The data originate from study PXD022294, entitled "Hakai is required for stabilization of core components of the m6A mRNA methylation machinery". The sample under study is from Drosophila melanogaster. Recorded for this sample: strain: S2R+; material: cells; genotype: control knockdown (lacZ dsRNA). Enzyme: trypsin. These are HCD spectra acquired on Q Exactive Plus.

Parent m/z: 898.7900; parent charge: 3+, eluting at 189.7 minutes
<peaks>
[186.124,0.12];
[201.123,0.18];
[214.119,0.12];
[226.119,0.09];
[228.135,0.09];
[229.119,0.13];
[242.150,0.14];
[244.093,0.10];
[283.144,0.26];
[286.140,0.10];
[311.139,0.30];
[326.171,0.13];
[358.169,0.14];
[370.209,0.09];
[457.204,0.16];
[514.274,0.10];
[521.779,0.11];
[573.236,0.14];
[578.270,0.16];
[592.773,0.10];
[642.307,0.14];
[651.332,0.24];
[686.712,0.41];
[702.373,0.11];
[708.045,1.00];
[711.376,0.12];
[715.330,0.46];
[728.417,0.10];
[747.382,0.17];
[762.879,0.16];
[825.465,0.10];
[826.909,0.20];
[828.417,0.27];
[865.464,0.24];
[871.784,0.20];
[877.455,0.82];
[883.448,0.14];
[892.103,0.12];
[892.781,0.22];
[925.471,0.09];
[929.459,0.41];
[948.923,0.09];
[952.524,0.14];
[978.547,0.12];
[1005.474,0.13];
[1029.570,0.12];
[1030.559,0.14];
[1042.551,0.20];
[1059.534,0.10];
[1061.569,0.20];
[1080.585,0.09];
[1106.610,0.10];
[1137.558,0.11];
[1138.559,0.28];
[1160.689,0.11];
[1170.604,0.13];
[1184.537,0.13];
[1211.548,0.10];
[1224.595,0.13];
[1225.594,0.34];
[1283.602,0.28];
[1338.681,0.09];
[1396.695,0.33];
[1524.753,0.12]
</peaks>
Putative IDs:
- FYFDPRQTEVLQQLTIHM(ox)ANAR | almost certain
Mods: oxidation on M18 | Elemental formula: C120H184N34O35S | Theoretical neutral mass: 2693.3384 Da | Intensity explained: 56% | Cleavages seen: 11 of 21 | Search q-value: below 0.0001 | Species: Drosophila melanogaster | Measured neutral mass: 2693.348 Da | Order not shown by the fragments: F1-Y2, F3-D4, P5-E9, M18-R22
Assignments:
<peaks>
[186.124,0.12] unassigned;
[201.123,0.18] unassigned;
[214.119,0.12] unassigned;
[226.119,0.09] unassigned;
[228.135,0.09] unassigned;
[229.119,0.13] unassigned;
[242.150,0.14] unassigned;
[244.093,0.10] unassigned;
[283.144,0.26] a2;
[286.140,0.10] unassigned;
[311.139,0.30] b2;
[326.171,0.13] y6-CH4SO 2+;
[358.169,0.14] y6 2+;
[370.209,0.09] internal-LQQ;
[457.204,0.16] unassigned;
[514.274,0.10] y5-CH4SO;
[521.779,0.11] y9 2+;
[573.236,0.14] b4;
[578.270,0.16] y5;
[592.773,0.10] b9 2+;
[642.307,0.14] b10 2+;
[651.332,0.24] y6-CH4SO;
[686.712,0.41] unassigned;
[702.373,0.11] unassigned;
[708.045,1.00] unassigned;
[711.376,0.12] internal-PRQTEV;
[715.330,0.46] y6;
[728.417,0.10] unassigned;
[747.382,0.17] unassigned;
[762.879,0.16] b12 2+;
[825.465,0.10] unassigned;
[826.909,0.20] b13 2+;
[828.417,0.27] y7;
[865.464,0.24] y8-CH4SO;
[871.784,0.20] unassigned;
[877.455,0.82] p-CH4SO 3+;
[883.448,0.14] b14 2+;
[892.103,0.12] unassigned;
[892.781,0.22] p-H2O 3+;
[925.471,0.09] b15-NH3 2+;
[929.459,0.41] y8;
[948.923,0.09] unassigned;
[952.524,0.14] unassigned;
[978.547,0.12] y9-CH4SO;
[1005.474,0.13] unassigned;
[1029.570,0.12] y18-CH4SO 2+;
[1030.559,0.14] unassigned;
[1042.551,0.20] y9;
[1059.534,0.10] unassigned;
[1061.569,0.20] y18 2+;
[1080.585,0.09] unassigned;
[1106.610,0.10] y10-CH4SO;
[1137.558,0.11] unassigned;
[1138.559,0.28] unassigned;
[1160.689,0.11] unassigned;
[1170.604,0.13] y10;
[1184.537,0.13] b9;
[1211.548,0.10] unassigned;
[1224.595,0.13] unassigned;
[1225.594,0.34] unassigned;
[1283.602,0.28] b10;
[1338.681,0.09] unassigned;
[1396.695,0.33] b11;
[1524.753,0.12] b12
</peaks>